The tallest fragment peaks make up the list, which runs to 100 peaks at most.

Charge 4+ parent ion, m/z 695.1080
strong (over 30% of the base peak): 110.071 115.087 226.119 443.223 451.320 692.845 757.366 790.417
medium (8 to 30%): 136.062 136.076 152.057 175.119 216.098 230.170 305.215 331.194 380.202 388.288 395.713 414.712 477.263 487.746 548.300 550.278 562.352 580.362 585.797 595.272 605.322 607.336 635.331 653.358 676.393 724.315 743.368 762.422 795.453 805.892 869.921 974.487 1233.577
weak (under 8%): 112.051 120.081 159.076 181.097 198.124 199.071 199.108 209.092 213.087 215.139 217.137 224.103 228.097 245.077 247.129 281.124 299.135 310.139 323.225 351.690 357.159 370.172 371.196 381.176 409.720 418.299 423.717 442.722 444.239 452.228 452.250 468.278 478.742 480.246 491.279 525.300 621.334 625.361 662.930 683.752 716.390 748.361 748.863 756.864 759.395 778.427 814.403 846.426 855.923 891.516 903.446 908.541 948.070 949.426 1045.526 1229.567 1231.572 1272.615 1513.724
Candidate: (+304.21)-YGQHPPDAVDEPQMLTNEK(+304.21)
Est. probability: 99%
Error: +1.5 ppm
Share of listed intensity explained: 56%
Bond coverage: 16 of 18
Protein match: DNA (cytosine-5)-methyltransferase 1 (DNMT1, P26358)
Location: 367-385
Precursor neutral mass: 2776.403 Da
Residues the ladder does not order: P6-D7, T16-N17
Peak assignments: y1+ (451.320), y2+ (580.362), y4+ (795.453), y5+ (908.541), b1+ (468.278), b2+ (525.300), b3+ (653.358), b4+ (790.417), b4++ (395.713), b5++ (444.239), b7++ (550.278), b8++ (585.797), b9++ (635.331), b10++ (692.845), b11+ (1513.724), b11++ (757.366), b12++ (805.892), b13++ (869.921), y2-H2O+ (562.352), y3-H2O+ (676.393), y4-NH3+ (778.427), y5-NH3+ (891.516), b11-H2O++ (748.361), a3+ (625.361), a4+ (762.422), int. PQ-CO (198.124), int. PD (213.087), int. LT (215.139), int. TN (216.098), int. PQ (226.119), int. DE (245.077), int. PPD (310.139), int. PQM (357.159), int. PPDA (381.176), int. PPDAV (480.246), int. PPDAVD (595.272), Imm-H (110.071), Imm-Y (136.076), tag ion (305.215), b11-H2O++ M+1 (748.863)

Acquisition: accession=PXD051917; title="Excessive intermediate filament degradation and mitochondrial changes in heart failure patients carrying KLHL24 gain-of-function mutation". Derived from Homo sapiens. Cleaved with trypsin. Fragmentation: HCD; instrument: Orbitrap Exploris 480.